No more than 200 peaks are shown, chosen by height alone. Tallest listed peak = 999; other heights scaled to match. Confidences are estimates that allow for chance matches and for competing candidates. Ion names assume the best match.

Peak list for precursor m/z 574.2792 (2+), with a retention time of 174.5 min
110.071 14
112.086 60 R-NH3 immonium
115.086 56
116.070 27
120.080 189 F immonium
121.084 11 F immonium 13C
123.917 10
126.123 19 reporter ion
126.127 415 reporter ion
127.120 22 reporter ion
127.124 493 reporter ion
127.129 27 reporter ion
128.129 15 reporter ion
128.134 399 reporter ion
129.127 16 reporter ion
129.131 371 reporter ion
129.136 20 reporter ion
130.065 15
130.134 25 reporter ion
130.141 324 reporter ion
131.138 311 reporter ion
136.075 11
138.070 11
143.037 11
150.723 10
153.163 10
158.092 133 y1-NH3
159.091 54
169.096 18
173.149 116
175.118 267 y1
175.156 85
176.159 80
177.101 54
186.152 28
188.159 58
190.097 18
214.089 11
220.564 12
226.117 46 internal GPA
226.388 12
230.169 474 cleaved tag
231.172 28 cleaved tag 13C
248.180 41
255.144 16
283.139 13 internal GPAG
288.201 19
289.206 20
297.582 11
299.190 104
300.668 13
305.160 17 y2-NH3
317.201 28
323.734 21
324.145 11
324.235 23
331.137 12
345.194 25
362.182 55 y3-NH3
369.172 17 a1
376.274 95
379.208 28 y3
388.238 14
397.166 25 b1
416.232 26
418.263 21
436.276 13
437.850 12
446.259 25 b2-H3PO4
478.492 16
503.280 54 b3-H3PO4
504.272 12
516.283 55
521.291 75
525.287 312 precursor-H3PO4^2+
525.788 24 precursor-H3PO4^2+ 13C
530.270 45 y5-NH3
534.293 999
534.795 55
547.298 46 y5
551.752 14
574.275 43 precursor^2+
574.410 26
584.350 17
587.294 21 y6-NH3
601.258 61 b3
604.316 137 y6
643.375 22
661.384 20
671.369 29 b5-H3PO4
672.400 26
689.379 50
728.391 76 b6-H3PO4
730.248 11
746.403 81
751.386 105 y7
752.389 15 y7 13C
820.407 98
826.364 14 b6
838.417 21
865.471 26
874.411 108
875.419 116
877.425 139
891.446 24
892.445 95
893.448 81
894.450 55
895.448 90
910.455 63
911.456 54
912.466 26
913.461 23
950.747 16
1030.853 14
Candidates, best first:
1. (+229.16)-S(+79.97)FGPAGFR | high, 99%
Modifications: a TMT 6/10/11-plex tag on the N-terminus and phosphorylation on S1
Elemental formula: C47[13C]4H76N12[15N]O15P
Theoretical neutral mass: 1146.5426 Da
Explained intensity: 56%
Backbone bonds with an ion: 6 of 7
From protein: EF-hand domain-containing protein (CHLRE_16g652400v5, A0A2K3CSY2)
Location: 2843-2850
Protein's organism: Chlamydomonas reinhardtii
Observed mass: 1146.544 Da
Residues whose order the peaks leave open: P4-A5

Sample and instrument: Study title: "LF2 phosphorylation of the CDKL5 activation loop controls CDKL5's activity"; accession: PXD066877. Origin (species): Chlamydomonas reinhardtii. Experimental condition: method: TMT 6-plex, Q Exactive Plus. The protein sample was treated with trypsin for digestion. Fragmentation was carried out by HCD.